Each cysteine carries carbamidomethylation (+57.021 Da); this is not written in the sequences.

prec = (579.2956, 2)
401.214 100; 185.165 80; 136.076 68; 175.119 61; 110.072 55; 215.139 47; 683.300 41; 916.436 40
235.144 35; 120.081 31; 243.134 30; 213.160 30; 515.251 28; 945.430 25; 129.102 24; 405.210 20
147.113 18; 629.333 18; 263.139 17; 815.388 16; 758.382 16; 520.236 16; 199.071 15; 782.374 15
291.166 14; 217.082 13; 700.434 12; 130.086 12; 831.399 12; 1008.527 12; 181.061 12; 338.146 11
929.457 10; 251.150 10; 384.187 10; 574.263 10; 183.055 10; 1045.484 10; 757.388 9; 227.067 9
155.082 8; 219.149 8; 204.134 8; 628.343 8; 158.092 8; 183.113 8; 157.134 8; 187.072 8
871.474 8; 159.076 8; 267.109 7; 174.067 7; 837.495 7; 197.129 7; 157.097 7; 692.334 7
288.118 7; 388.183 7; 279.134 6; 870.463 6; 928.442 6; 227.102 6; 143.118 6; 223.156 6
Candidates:
- IVYVYDNSGK (near certain, 99%)
PTMs: none
Monoisotopic mass: 1156.5764 Da
Precursor mass error: +0.2 ppm
Explained intensity: 32%
Observed mass: 1156.577 Da
Order not shown by the fragments: I1-V2
Identified fragments:
- 147.11: y1
- 204.13: y2
- 291.17: y3
- 405.21: y4
- 520.24: y5
- 683.30: y6
- 782.37: y7
- 945.43: y8
- 213.16: b2
- 129.10: y1-H2O
- 130.09: y1-NH3
- 388.18: y4-NH3
- 185.17: a2
- 136.08: immonium Y

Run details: Organisms in this study: Spodoptera frugiperda and Trichoplusia ni. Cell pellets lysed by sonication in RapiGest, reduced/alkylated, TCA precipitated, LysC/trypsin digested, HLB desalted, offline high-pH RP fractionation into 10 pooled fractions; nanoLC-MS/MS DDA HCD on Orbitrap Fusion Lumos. Experimental condition: strain: Sf21; material: cells; extract: tryptic peptides, high pH reversed-phase prefractionated; method: MaxQuant Andromeda peak list, HCD FTMS. Cleaved with trypsin. The peak lists were processed by MaxQuant, which moves fragments of known charge to their 1+ m/z.